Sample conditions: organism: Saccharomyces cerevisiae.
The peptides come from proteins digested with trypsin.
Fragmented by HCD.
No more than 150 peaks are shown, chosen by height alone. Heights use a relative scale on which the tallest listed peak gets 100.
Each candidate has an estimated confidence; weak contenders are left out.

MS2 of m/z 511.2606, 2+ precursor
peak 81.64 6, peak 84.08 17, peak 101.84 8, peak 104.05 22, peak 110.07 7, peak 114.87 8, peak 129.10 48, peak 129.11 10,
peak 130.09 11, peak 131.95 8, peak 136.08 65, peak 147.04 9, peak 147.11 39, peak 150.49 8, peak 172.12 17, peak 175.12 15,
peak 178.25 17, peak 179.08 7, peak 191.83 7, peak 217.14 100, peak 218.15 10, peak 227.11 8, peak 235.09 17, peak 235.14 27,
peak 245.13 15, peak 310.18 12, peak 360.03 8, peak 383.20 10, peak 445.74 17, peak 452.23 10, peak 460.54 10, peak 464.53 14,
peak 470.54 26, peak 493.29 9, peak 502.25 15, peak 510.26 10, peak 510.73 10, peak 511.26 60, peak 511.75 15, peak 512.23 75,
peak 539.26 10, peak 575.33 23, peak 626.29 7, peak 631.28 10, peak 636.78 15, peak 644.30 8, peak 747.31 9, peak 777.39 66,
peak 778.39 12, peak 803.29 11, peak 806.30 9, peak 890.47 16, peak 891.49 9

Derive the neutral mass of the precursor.
Result 1020.507 Da; calc: (m/z − 1.00728) × 2.

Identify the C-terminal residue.
Lysine, i.e. K.

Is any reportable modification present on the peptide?
The answer is no.

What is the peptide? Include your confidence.
MLSDHYKK
Posterior probability: 95%
Next best: n/a

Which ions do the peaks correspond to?
84.08 imm K-NH3, 104.05 imm M, 110.07 imm H, 129.10 y1-H2O, 130.09 y1-NH3, 136.08 imm Y, 147.11 y1, 217.14 a2, 245.13 b2, 445.74 y7++, 502.25 p-H2O++, 511.26 p++, 511.75 p++ M+1, 575.33 y4, 747.31 b6, 777.39 y6, 778.39 y6 M+1, 890.47 y7